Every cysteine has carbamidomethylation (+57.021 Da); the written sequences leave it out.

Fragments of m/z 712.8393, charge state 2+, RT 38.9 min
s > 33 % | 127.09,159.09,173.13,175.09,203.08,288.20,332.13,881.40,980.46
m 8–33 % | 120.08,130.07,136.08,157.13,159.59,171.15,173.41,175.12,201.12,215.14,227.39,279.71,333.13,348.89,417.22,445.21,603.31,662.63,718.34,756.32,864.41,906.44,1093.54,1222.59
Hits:
* AMEIVYDEADLR 99%
Modified residues: none
Calculated mass: 1423.6653 Da
Error: -0.9 ppm
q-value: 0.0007
Measured neutral mass: 1423.664 Da
Annotated peaks:
136.08  immonium Y
175.09  a2
175.12  y1
203.08  b2
288.20  y2
332.13  b3
417.22  a4
445.21  b4
603.31  y5
718.34  y6
881.40  y7
980.46  y8
1093.54  y9
1222.59  y10

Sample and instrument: Organisms in this study: Escherichia coli and Saccharomyces cerevisiae. Conditions of this sample: material: recombinant Trx-Pol32 RBM (aa 248-264) fusion protein expressed in E. coli; treatment: in vitro kinase reaction with TAP-tagged Rim11. The digestion used trypsin. Measured on Orbitrap Exploris 480 (HCD).